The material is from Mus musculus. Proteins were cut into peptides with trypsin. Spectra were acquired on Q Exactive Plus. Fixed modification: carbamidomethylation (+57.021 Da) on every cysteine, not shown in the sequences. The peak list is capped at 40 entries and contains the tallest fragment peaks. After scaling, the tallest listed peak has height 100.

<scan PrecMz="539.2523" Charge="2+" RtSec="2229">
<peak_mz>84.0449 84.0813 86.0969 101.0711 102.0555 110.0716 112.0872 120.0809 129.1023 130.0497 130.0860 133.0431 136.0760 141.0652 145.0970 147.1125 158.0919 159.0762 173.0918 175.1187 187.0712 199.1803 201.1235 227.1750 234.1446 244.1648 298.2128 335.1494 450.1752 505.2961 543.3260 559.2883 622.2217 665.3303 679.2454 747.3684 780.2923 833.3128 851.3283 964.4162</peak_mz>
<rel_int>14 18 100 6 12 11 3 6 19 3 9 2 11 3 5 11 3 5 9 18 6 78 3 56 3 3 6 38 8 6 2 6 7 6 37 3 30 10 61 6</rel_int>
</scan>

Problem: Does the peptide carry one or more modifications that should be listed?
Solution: Nope.

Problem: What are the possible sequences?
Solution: LLATGGDDCR [very strong, 99%]

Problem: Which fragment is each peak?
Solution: 175.1187 = y1+ | 335.1494 = y2+ | 450.1752 = y3+ | 622.2217 = y5+ | 679.2454 = y6+ | 780.2923 = y7+ | 851.3283 = y8+ | 964.4162 = y9+ | 227.1750 = b2+ | 298.2128 = b3+ | 158.0919 = y1-NH3+ | 833.3128 = y8-H2O+ | 199.1803 = a2+ | 141.0652 = internal TG-H2O | 145.0970 = internal AT-CO | 159.0762 = internal TG | 173.0918 = internal AT | 86.0969 = imm L/I | 112.0872 = imm R-NH3 | 133.0431 = imm C(cam)